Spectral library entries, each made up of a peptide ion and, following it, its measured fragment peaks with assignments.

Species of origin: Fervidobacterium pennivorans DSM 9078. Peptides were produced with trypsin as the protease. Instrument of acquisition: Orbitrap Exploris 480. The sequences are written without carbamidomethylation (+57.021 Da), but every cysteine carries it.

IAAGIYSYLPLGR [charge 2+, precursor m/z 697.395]
120.081 192
129.102 132
136.075 234 Imm-Y
143.118 75
157.133 214 a2
175.119 82 y1
183.149 104 int(LP-CO)
185.128 380 b2
200.102 72 int(AAG)
201.123 237
211.144 69 int(LP)
226.552 227
229.118 125
231.113 101
242.150 129 int(AGI)
248.139 135
258.124 66
270.107 155
284.170 91
285.192 179 a4
313.186 303 b4
385.217 82
390.148 92
398.275 106
399.150 135
425.249 85 y4-NH3
442.277 277 y4
548.283 104
555.360 132 y5
718.425 185 y6
774.450 61
805.454 468 y7
889.475 158
968.518 999 y8
988.549 99
1081.609 88 y9
1119.575 108
1138.623 268 y10
1209.665 222 y11
1280.702 88 y12
Match probability: 99%

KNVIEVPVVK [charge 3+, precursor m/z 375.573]
129.102 999 y1-H2O
130.086 280 y1-NH3
136.076 234
141.102 104
147.113 597 y1
169.097 120
169.134 461 int(VP-CO)
183.150 93
197.128 771 int(VP)
201.123 299 int(EV-CO)
213.124 104
215.139 198
221.655 598 y4²⁺
226.119 218 b2-NH3
226.542 185
228.172 100 y2-H2O
229.118 218 int(EV)
233.128 422
243.145 112 b2
244.165 164
246.181 669 y2
261.123 100
261.156 274
279.097 117
296.197 216 int(VPV)
324.204 98 b3-H2O
342.212 372 b3
345.250 141 y3
391.742 364
442.303 871 y4
453.245 174
455.297 188 b4
471.257 88
489.269 243
539.317 89
584.341 512 b5
614.386 146
652.326 372
685.429 160
782.473 120
Match probability: 99%

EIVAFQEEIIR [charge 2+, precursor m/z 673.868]
120.081 158 Imm-F
129.102 228
130.086 48
136.076 999
147.113 110
171.113 42
175.119 108 y1
197.128 68
215.139 418 a2
225.123 43 b2-H2O
226.552 146
243.134 287 b2
246.181 93
249.160 776
261.091 49
277.155 262
324.192 119 b3-H2O
342.203 63 b3
360.158 42
366.130 43
406.196 150
432.282 108
447.183 46
530.331 58 y4
547.307 67
659.371 113 y5
710.371 221
770.417 41
787.428 178 y6
809.439 171
890.456 54
934.500 305 y7
940.479 196
942.533 68
1005.532 390 y8
1051.503 52
1069.521 289
1104.593 254 y9
1182.609 53
1217.619 42
Match probability: 99%

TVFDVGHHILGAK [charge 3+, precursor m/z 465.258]
120.081 368 Imm-F
128.107 68
129.102 285 y1-H2O
130.086 115 y1-NH3
136.076 715
143.118 46
147.113 179 y1
157.133 78
173.128 999 a2
175.119 109
201.124 140 b2
218.151 40 y2
219.150 35
226.535 62
226.567 97
235.108 51 int(FD-CO)
249.160 363
263.103 111 int(FD)
275.171 107 y3
277.152 75
388.247 79
416.742 64 y8²⁺
501.337 43 y5
519.269 68
523.793 83 y10²⁺
541.278 54
583.265 84
588.322 43 y11-H2O²⁺
590.305 369
597.323 159 y11²⁺
605.307 137
638.397 121 y6
654.301 266
693.312 54
703.387 64
767.386 55
806.399 48
815.469 54
832.485 94 y8
931.549 35 y9
Match probability: 99%

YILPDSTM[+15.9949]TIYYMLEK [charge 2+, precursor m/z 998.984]
120.081 105
129.102 278 y1-H2O
130.086 108 y1-NH3
136.076 419 Imm-Y
147.113 245 y1
175.119 82
183.149 82 int(LP-CO)
199.181 90
211.144 82 int(LP)
213.087 273 int(PD)
226.535 261
226.567 330
249.160 999 a2
258.144 101 y2-H2O
276.156 86 y2
277.155 836 b2
284.197 123
389.238 88 y3
520.284 103 y4
683.345 119 y5
744.323 78
772.370 89 y13-CH4SO²⁺
804.369 282 y13²⁺
846.406 244 y6
868.939 88
899.477 75
959.489 84 y7
1060.539 146 y8
1132.572 265
1133.578 374
1232.650 86
1331.642 80
1395.644 95 y11
1480.753 83
1510.672 102 y12
1543.731 224 y13-CH4SO
1545.709 89
1599.798 80
1600.787 119
1607.716 193 y13
Match probability: 99%